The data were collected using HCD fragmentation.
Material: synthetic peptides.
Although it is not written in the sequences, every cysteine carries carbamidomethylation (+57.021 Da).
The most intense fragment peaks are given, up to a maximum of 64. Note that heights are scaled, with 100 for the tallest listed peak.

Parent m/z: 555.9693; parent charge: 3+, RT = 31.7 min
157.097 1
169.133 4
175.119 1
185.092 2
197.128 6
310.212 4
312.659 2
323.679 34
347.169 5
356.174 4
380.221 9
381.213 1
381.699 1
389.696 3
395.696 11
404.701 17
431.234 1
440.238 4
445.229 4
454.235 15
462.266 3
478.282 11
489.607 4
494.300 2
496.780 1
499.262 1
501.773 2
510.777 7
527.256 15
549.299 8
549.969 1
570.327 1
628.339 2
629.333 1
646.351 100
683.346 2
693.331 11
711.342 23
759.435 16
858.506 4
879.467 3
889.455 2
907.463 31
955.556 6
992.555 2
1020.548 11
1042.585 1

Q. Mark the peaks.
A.
| m/z | ion |
|---|---|
| 646.351 | y6 |
| 323.679 | y6^2 |
| 907.463 | b9 |
| 711.342 | b7 |
| 404.701 | b8^2 |
| 759.435 | y7 |
| 454.235 | b9^2 |
| 527.256 | b5 |
| 395.696 | b8-H2O^2 |
| 478.282 | y9^2 |
| 693.331 | b7-H2O |
| 1020.548 | b10 |
| 380.221 | y7^2 |
| 549.299 | y5 |
| 510.777 | b10^2 |
| 955.556 | y9 |
| 197.128 | int PV |
| 347.169 | b7-H2O^2 |
| 858.506 | y8 |
| 310.212 | int PVL |
| 445.229 | b9-H2O^2 |
| 169.133 | int PV-CO |
| 356.174 | b7^2 |
| 462.266 | y4 |
| 879.467 | a9 |
| 185.092 | int SP |
| 312.659 | b6^2 |
| 992.555 | a10 |
| 501.773 | b10-H2O^2 |
| 683.346 | a7 |
| 494.300 | int PSPVL |
| 889.455 | b9-H2O |
| 628.339 | y6-H2O |
| 570.327 | y11^2 |
| 1042.585 | y10 |
| 175.119 | y1 |
| 157.097 | int SP-CO |
| 381.213 | int PSPV |
| 499.262 | a5 |
| 549.969 | precursor-H2O^3 |

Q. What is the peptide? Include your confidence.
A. DRSPAPSPVLPSSSLR
ID confidence: 0.99

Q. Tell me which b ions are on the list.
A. b5, b6, b7, b8, b9 and b10.